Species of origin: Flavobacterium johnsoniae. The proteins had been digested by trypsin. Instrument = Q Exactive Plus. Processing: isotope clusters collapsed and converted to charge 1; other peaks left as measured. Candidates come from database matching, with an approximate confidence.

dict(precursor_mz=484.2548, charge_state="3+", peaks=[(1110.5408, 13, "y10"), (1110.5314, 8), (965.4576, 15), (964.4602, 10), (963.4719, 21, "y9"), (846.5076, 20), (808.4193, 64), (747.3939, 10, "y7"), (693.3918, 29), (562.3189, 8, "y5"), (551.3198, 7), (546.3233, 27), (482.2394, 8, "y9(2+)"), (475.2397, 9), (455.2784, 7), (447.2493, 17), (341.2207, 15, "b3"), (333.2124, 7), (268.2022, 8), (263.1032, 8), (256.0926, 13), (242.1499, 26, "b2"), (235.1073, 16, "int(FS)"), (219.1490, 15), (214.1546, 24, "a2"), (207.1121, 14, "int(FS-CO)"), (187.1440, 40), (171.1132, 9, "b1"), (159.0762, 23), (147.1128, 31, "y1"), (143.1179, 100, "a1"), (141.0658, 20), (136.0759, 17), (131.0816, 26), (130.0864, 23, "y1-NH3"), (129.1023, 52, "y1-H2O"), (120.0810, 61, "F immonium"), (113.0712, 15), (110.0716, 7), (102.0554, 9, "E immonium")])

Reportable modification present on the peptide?
Yep: carbamidomethylation on the N-terminus.

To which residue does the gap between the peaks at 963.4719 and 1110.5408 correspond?
For a gap of 147.0689, the match is phenylalanine (F), with residue mass 147.0684.

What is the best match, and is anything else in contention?
[+57.0215]-IAVFSENADTAKK, 85%

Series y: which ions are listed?
y1, y5, y7, y9 and y10.

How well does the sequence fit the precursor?
The calculated m/z is 484.2561, so the error is -2.6 ppm.

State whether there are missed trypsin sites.
The sequence shows 1: after K12.

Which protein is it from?
DUF4198 domain-containing protein (BKM63_12405, A0A1J7CID8), residues 146 to 158 (shared; other genes: 1).